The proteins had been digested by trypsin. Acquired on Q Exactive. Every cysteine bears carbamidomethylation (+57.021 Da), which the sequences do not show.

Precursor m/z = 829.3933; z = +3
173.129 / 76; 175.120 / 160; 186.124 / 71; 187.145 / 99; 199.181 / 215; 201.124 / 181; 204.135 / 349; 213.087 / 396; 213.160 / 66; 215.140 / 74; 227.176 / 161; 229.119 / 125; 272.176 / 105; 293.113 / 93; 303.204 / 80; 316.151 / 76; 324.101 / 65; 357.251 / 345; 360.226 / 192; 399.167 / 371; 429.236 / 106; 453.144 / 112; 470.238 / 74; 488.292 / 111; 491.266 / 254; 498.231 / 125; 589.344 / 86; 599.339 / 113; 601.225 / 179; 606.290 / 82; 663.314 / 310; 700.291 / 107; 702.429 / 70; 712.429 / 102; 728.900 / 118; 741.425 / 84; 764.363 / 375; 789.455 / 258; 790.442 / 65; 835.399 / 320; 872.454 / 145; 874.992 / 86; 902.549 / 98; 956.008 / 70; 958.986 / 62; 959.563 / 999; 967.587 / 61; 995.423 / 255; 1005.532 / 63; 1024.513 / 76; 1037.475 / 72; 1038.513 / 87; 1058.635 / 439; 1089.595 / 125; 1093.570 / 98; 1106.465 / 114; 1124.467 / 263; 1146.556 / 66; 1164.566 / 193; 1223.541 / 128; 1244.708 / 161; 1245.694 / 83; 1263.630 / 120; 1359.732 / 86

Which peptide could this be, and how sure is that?
ILSDLGLCYEVVECATGDMGVGK (99%)

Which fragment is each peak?
186.124 is y2-H2O, 199.181 is a2, 204.135 is y2, 227.176 is b2, 303.204 is y3, 316.151 is internal LSD, 360.226 is y4, 429.236 is b4, 453.144 is internal CYE, 491.266 is y5, 599.339 is b6, 606.290 is y6, 663.314 is y7, 712.429 is b7, 764.363 is y8, 835.399 is y9, 872.454 is b8, 995.423 is y10, 1106.465 is y11-H2O, 1124.467 is y11, 1146.556 is b10-H2O, 1164.566 is b10, 1223.541 is y12, 1263.630 is b11
Probable second peptide in the scan: SDPDWVGLSLTMPLK, 2+, precursor 829.93. Ions: 357.251 is y3, 488.292 is y4, 601.225 is b5, 700.291 is b6, 789.455 is y7, 959.563 is y9, 1058.635 is y10, 1244.708 is y11, 1359.732 is y12